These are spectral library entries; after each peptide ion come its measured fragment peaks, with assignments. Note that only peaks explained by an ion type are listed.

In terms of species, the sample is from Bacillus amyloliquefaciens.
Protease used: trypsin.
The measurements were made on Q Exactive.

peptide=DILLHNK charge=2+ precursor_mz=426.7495
<624.38, 18>[y5] <511.30, 11>[y4] <398.21, 22>[y3] <381.19, 2>[y3-NH3] <364.23, 13>[int LLH]
<312.70, 2>[y5^2+] <261.16, 18>[y2] <252.11, 9>[int HN] <251.15, 8>[int LH] <243.14, 2>[y2-H2O]
<229.12, 15>[b2] <201.12, 100>[a2] <147.11, 8>[y1] <130.09, 4>[y1-NH3] <129.10, 8>[y1-H2O]
<110.07, 22>[imm. H]
Chance of being right: 99%

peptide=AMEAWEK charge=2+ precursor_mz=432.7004
<793.36, 16>[y6] <662.32, 65>[y5] <644.30, 22>[y5-H2O] <533.27, 28>[y4] <516.21, 5>[int EAWE]
<462.24, 24>[y3] <387.17, 10>[int EAW] <332.13, 6>[b3] <316.13, 10>[int WE] <276.16, 30>[y2]
<261.09, 6>[int ME] <258.15, 27>[y2-H2O] <258.12, 5>[int AW] <203.09, 19>[b2] <175.09, 100>[a2]
<159.09, 79>[imm. W] <147.11, 19>[y1] <130.09, 10>[y1-NH3] <129.10, 31>[y1-H2O] <104.05, 36>[imm. M]
Chance of being right: 99%